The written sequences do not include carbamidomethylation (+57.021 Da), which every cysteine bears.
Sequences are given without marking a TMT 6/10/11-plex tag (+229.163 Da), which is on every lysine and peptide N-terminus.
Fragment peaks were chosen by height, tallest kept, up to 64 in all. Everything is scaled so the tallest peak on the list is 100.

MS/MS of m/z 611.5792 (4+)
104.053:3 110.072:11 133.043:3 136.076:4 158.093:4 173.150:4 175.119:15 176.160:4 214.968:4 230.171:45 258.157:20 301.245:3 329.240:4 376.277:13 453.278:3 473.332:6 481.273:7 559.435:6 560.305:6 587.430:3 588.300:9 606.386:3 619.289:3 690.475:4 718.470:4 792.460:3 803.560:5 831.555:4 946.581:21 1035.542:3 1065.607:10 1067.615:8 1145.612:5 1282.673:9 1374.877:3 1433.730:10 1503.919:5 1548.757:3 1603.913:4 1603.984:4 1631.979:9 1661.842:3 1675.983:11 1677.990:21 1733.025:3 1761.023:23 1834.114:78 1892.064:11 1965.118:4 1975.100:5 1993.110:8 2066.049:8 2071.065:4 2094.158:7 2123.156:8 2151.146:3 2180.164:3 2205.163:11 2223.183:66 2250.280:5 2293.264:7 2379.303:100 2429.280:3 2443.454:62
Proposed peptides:
1. KMLDAKEQEM(+15.99)TEMR (low)
2. KMLDAKEQEMTEM(+15.99)R (low)
Organism: Homo sapiens | Neutral mass: 2442.288 Da
Marked peaks (best match): [(175.119, "y1"), (587.430, "b1"), (718.470, "b2"), (831.555, "b3"), (946.581, "b4"), (1374.877, "b6"), (1503.919, "b7"), (1631.979, "b8"), (1761.023, "b9"), (158.093, "y1-NH3"), (619.289, "y5-CH4SO"), (1433.730, "y10-CH4SO"), (1548.757, "y11-CH4SO"), (1661.842, "y12-CH4SO"), (559.435, "a1"), (690.475, "a2"), (803.560, "a3"), (1603.984, "a8"), (1733.025, "a9"), (104.053, "M immonium"), (230.171, "tag ion")]

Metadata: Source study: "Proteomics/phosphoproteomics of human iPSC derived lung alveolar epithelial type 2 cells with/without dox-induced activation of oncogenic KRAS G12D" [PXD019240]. Derived from Homo sapiens. Sample details: strain: iPSC line with NKX2-1 GFP and SFTPC tdTomato reporters; material: iPSC-derived alveolar epithelial type 2 cells; genotype: doxycycline-inducible KRAS G12D in AAVS1; extract: whole proteome; tmt mix: doxycycline vs vehicle. Digested with trypsin. Run on Q Exactive HF-X. These are deconvoluted peaks, so an ion of higher charge, the precursor included, can appear at its 1+ m/z.